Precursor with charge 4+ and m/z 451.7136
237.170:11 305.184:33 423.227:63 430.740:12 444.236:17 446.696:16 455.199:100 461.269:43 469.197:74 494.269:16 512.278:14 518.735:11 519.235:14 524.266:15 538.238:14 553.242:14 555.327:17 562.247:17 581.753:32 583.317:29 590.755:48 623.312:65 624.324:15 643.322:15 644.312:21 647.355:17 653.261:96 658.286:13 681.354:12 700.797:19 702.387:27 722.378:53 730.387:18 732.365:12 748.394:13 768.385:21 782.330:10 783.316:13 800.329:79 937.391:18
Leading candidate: ERHDDFHVSGYGVSAK (prob. 0.99)
Formula: C78H114N24O26
Intensity explained: 51%
Backbone bonds with an ion: 11 of 15
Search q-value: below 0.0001
Annotation: b5 at 653.261, b6 at 800.329, b7^2 at 469.197, b10^2 at 590.755, y5 at 461.269, y3 at 305.184, b10-18^2 at 581.753, y8 at 768.385, b12^2 at 700.797, b7 at 937.391, b9^2 at 562.247, y6 at 624.324, b8^2 isotope at 519.235, b15^3 at 553.242, b4 at 538.238, b6-17 at 783.316, y7 at 681.354, b8^2 at 518.735, b6-18 at 782.330

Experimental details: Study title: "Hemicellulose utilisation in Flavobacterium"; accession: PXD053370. Organism of origin: Flavobacterium sp. F52. Proteins were subjected to digestion with trypsin. Acquisition instrument: Orbitrap Fusion.